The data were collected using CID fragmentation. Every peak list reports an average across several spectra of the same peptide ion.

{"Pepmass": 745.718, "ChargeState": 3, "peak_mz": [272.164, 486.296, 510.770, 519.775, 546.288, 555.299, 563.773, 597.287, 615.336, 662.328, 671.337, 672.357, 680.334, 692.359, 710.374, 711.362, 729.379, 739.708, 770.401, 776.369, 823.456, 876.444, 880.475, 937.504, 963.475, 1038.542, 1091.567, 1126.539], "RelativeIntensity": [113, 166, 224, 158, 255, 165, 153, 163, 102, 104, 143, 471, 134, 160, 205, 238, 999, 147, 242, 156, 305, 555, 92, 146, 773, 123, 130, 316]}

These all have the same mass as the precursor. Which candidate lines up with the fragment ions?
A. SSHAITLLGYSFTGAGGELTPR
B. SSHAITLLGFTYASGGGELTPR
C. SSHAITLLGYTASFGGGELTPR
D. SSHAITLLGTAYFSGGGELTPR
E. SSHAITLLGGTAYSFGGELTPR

E fits best. Matched b and y ions by option: 9 for A, 9 for B, 12 for C, 10 for D and 18 for E.

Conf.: 99%
Fragment annotation: 272.164 y2, 486.296 y4, 615.336 y5, 672.357 y6, 729.379 y7, 876.444 y8, 963.475 y9, 1126.539 y10, 563.773 y10 2+, 597.287 b6, 710.374 b7, 823.456 b8, 880.475 b9, 937.504 b10, 1038.542 b11, 519.775 b11 2+, 555.299 b12 2+, 680.334 b14 2+, 711.362 y7-H2O, 692.359 b7-H2O, 510.770 b11-H2O 2+, 1091.567 b12-H2O, 546.288 b12-H2O 2+, 671.337 b14-H2O 2+, 739.708 precursor-H2O 3+